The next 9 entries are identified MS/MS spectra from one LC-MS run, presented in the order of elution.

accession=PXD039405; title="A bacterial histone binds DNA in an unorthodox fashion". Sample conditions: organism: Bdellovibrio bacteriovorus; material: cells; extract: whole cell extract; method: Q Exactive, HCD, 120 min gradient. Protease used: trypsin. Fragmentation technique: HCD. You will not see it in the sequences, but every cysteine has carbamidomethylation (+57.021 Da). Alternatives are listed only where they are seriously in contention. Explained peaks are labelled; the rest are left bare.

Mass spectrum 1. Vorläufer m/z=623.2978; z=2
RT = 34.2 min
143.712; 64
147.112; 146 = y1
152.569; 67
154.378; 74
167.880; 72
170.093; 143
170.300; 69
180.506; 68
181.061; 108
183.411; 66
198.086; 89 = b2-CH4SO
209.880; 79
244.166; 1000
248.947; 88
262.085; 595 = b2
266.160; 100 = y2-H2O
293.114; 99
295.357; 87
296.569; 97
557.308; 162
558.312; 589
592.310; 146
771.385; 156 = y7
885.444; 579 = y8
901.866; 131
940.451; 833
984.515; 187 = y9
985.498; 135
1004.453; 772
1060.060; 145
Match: NM[+15.9949]VNEGSTLHK 90%
Modified residues: oxidation on M2; Elemental formula: C50H84N16O19S; Calculated mass: 1244.5819 Da; Share of listed intensity explained: 27%; Protein's organism: Bdellovibrio bacteriovorus

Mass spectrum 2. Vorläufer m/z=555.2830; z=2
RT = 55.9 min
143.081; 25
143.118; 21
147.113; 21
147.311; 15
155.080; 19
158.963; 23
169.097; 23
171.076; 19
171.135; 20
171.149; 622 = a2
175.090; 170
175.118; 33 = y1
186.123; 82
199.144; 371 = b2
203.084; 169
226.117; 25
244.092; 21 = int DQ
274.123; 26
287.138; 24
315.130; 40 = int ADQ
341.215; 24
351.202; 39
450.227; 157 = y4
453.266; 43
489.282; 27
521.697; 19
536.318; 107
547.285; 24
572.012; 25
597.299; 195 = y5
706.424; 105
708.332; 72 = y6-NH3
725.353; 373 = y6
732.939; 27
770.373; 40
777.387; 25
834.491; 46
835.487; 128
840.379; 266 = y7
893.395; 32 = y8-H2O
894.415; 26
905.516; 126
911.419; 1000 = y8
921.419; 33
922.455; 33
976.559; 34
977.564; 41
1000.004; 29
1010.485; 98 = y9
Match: VVADQFSSTR 99%
Modified residues: none; Elemental formula: C47H76N14O17; Calculated mass: 1108.5513 Da; Share of listed intensity explained: 66%; Protein's organism: Bdellovibrio bacteriovorus

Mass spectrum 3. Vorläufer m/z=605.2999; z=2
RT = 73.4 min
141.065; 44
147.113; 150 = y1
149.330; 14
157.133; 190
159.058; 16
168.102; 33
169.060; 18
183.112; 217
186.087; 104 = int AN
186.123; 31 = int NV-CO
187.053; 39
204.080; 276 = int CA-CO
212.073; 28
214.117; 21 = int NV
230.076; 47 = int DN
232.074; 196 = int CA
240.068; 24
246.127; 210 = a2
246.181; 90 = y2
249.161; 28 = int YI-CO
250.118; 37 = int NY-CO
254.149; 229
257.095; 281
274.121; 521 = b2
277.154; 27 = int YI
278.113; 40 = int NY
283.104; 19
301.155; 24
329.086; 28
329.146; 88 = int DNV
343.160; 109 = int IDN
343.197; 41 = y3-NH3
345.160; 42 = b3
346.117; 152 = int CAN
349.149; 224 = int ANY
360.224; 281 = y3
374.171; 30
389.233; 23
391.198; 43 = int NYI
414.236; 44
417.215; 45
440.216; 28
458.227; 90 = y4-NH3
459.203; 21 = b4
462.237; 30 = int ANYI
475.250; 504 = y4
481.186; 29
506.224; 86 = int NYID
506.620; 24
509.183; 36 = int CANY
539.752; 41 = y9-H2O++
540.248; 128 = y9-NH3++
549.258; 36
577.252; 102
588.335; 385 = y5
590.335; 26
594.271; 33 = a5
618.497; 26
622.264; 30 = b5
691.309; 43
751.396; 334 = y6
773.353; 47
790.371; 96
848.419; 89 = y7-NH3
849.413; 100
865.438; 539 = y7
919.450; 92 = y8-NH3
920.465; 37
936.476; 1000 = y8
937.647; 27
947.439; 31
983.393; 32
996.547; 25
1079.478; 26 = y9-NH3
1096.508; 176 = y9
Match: LCANYIDNVK 99%
Modified residues: only the fixed ones; Elemental formula: C52H84N14O17S; Calculated mass: 1208.5860 Da; Share of listed intensity explained: 76%

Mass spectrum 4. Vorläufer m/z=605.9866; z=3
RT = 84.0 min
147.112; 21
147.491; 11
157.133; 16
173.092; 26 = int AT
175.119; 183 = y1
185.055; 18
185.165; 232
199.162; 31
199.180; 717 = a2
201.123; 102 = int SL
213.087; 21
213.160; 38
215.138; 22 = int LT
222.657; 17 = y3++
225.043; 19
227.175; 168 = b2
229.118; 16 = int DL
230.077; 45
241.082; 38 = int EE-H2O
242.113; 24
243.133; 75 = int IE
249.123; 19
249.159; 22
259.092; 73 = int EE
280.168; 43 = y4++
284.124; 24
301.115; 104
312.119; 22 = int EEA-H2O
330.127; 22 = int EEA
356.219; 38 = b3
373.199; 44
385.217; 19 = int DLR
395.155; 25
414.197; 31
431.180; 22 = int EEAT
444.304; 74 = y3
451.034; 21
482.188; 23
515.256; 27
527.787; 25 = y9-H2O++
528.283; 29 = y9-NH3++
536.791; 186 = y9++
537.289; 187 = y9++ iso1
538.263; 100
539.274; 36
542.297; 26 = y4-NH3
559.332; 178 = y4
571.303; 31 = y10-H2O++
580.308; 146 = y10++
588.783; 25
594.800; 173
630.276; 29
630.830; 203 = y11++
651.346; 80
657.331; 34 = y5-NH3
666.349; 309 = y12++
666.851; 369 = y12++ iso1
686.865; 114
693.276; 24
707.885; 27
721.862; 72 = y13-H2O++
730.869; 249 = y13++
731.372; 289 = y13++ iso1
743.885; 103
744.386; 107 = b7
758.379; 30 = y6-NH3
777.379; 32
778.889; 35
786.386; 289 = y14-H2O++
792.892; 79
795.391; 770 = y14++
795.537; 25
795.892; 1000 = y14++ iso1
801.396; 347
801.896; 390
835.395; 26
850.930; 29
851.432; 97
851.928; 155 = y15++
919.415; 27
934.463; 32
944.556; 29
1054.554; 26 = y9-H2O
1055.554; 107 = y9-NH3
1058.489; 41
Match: IIEEATSPSLTDDLRR 99%
Modified residues: none; Elemental formula: C76H130N22O29; Calculated mass: 1814.9374 Da; Share of listed intensity explained: 71%

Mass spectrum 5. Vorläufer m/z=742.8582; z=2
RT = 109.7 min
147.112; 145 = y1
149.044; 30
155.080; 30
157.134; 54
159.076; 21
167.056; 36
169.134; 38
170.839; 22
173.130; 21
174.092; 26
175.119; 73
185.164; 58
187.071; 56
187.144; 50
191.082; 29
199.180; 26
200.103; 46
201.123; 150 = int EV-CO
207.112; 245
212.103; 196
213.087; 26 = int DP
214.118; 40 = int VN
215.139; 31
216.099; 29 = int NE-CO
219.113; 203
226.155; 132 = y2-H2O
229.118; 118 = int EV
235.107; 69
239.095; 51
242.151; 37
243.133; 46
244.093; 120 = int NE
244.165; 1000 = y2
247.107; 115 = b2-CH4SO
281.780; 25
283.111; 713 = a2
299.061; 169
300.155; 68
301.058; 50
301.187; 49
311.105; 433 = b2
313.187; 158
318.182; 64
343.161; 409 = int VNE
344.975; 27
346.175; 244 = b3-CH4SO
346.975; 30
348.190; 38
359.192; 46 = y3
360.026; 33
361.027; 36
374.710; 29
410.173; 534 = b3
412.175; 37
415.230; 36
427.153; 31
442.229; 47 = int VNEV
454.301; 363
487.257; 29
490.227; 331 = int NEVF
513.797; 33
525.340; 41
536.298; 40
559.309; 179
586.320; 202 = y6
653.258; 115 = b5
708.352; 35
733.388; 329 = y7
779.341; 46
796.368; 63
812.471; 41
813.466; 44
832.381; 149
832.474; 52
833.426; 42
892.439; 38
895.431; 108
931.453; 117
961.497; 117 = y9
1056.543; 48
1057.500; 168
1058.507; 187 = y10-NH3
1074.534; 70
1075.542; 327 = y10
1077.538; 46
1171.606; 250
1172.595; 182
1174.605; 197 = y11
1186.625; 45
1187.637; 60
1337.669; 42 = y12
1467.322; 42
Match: M[+15.9949]YVNEVFGGLDPK 99%
Modified residues: oxidation on M1; Elemental formula: C67H101N15O21S; Calculated mass: 1483.7017 Da; Share of listed intensity explained: 57%; Protein's organism: Bdellovibrio bacteriovorus

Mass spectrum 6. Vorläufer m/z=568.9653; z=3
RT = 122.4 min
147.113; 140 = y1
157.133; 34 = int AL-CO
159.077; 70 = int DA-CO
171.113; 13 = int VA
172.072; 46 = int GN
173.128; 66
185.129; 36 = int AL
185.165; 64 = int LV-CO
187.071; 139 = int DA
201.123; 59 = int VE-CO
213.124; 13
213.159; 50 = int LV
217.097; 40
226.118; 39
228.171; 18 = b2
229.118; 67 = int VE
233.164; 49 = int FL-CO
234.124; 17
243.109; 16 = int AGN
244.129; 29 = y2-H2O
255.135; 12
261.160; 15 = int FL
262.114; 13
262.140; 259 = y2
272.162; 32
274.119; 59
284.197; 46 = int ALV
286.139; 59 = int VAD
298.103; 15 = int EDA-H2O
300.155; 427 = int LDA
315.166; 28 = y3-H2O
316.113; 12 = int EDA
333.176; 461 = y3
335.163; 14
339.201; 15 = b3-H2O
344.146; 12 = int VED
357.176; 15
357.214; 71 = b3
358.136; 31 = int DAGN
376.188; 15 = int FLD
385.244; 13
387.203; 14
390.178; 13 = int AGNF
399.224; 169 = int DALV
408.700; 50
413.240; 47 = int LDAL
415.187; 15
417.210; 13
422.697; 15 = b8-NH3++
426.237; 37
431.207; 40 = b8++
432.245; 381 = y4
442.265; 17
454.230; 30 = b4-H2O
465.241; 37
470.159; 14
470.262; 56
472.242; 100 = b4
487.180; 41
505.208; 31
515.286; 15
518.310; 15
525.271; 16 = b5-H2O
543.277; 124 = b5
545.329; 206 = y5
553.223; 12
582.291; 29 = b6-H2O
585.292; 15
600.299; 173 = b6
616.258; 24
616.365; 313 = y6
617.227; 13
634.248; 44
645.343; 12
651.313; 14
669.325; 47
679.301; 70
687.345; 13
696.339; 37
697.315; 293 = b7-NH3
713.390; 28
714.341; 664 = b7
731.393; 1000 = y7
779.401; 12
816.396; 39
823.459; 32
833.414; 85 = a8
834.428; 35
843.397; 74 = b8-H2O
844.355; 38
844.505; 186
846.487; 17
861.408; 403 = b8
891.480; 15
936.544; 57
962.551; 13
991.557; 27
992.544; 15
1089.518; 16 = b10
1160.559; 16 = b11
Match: KVEDAGNFLDALVADK 99%
Modified residues: none; Elemental formula: C75H121N19O26; Calculated mass: 1703.8730 Da; Share of listed intensity explained: 81%; Protein's organism: Bdellovibrio bacteriovorus

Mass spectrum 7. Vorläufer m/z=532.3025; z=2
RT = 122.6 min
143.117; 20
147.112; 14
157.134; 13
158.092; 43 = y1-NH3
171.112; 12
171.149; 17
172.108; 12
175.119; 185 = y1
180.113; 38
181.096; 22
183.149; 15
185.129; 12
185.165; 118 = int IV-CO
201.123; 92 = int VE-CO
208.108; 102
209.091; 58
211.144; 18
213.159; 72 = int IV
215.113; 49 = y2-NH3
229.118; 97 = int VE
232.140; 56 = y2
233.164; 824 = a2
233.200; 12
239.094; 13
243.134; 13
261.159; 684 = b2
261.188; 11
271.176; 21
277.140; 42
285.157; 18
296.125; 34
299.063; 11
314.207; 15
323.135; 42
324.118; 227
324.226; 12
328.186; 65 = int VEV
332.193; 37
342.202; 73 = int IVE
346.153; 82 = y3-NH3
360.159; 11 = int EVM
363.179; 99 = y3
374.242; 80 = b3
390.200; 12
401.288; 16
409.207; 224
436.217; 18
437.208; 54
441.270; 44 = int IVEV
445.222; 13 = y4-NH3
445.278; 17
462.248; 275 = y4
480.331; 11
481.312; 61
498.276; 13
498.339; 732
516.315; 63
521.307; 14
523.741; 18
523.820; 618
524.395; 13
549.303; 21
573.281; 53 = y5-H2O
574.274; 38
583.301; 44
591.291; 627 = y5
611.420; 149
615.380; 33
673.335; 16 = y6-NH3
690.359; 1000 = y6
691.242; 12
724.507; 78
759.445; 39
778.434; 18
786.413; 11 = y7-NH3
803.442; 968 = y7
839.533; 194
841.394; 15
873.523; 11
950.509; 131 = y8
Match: LFIVEVMGR 99%
Modified residues: none; Elemental formula: C49H82N12O12S; Calculated mass: 1062.5896 Da; Share of listed intensity explained: 63%; Protein's organism: Bdellovibrio bacteriovorus
Likely co-fragmented peptide: QPDLIPLLR/2 at m/z 532.83, with y3 401.288, y4 498.339, y5 611.420, y6 724.507, y7 839.533

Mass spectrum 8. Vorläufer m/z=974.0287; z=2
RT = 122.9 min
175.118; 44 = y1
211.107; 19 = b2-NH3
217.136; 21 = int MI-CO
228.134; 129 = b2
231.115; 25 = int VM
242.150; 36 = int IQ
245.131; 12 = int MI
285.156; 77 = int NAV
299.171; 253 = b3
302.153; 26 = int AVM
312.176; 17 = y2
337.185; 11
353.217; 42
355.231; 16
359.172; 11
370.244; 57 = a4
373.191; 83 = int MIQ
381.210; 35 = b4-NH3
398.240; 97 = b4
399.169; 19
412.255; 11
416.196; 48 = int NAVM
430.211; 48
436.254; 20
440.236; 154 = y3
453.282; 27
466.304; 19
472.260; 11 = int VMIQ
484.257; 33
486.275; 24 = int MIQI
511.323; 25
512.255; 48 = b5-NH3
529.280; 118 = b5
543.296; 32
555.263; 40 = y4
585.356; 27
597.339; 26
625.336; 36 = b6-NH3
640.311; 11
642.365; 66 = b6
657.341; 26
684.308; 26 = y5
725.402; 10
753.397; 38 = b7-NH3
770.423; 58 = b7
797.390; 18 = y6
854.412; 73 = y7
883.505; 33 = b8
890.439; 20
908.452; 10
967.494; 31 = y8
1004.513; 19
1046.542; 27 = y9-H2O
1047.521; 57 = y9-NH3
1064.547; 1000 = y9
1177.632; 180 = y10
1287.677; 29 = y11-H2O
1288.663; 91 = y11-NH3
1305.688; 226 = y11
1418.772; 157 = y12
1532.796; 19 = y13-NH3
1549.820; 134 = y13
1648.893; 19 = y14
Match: LNAVMIQIPIGLEDQHR 99%
Modified residues: none; Elemental formula: C85H143N25O25S; Calculated mass: 1946.0408 Da; Share of listed intensity explained: 89%; Protein's organism: Bdellovibrio bacteriovorus

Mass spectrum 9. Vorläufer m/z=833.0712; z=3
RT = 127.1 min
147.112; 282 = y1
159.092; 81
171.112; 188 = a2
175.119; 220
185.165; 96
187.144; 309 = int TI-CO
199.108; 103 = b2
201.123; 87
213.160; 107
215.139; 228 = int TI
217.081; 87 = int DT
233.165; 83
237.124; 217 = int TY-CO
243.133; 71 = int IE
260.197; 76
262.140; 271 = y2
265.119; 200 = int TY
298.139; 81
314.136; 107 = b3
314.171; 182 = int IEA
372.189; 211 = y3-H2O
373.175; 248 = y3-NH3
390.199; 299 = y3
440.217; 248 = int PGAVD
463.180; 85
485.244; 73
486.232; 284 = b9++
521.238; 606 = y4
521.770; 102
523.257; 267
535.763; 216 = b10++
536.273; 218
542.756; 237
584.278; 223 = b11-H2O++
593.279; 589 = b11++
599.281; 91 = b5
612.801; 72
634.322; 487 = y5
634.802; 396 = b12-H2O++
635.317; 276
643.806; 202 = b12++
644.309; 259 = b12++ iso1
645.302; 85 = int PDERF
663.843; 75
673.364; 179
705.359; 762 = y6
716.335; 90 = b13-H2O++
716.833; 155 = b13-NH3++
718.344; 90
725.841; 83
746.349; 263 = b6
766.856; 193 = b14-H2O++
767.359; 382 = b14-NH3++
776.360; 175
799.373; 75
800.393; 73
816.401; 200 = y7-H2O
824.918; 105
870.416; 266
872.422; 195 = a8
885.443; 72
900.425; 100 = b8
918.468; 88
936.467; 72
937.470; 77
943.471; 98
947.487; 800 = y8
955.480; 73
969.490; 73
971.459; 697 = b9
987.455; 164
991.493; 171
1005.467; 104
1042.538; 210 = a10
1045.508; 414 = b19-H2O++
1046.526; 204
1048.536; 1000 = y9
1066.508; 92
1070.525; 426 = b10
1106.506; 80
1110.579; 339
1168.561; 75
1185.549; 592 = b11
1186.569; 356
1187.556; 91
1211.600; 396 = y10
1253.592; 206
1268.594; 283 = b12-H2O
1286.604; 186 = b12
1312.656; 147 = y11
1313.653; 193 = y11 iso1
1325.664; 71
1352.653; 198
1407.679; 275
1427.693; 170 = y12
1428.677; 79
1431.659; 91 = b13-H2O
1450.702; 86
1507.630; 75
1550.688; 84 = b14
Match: TPDERFPGAVDTYTIEALMQDK 99%
Modified residues: none; Elemental formula: C109H169N27O38S; Calculated mass: 2496.1843 Da; Share of listed intensity explained: 69%; Protein's organism: Bdellovibrio bacteriovorus